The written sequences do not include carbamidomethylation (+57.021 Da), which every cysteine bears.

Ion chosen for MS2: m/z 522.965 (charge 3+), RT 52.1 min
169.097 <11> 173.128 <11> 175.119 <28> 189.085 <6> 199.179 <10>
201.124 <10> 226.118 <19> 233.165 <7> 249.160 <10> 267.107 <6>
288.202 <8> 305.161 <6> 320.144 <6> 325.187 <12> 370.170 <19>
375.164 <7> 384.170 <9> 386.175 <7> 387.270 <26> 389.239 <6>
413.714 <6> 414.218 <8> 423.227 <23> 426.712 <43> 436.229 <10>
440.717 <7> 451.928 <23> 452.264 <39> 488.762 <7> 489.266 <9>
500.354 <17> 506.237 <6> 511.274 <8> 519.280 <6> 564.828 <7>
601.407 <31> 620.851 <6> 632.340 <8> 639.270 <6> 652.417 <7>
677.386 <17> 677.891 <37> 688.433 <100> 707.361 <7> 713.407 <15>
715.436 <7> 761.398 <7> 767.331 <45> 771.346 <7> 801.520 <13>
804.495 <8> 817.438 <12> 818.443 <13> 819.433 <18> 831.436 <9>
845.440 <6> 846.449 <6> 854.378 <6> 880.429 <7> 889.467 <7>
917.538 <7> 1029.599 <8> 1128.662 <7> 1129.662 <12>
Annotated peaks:
389.239 y3 +LEK
817.438 y7
1029.599 y9 +LV
1128.662 y10 +V
564.828 y10²⁺
677.386 y12²⁺ +PQ
451.928 y12³⁺
917.538 b10-H2O
818.443 y7 13C
Interpretation: AAAPQVLVGKENLEK
ID confidence: good
PTMs: none; Molecular formula: C69H119N19O22; Calculated monoisotopic mass: 1565.8777 Da; Explained intensity: 11%; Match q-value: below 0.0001; Source protein: NADH dehydrogenase [ubiquinone] flavoprotein 3, mitochondrial (Ndufv3, G3HLE5); Precursor neutral mass: 1565.873 Da; Stretches of unproven order: P4-Q5, L7-V8, G9-N12, L13-K15

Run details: The biological source of the sample is Cricetulus griseus. Sample details: strain: CHO-K1 (monoclonal antibody producing); material: cells; medium: SFM-II; treatment: 37 °C (no shift). The enzyme used for digestion was trypsin. Data were collected with HCD fragmentation on Orbitrap Eclipse.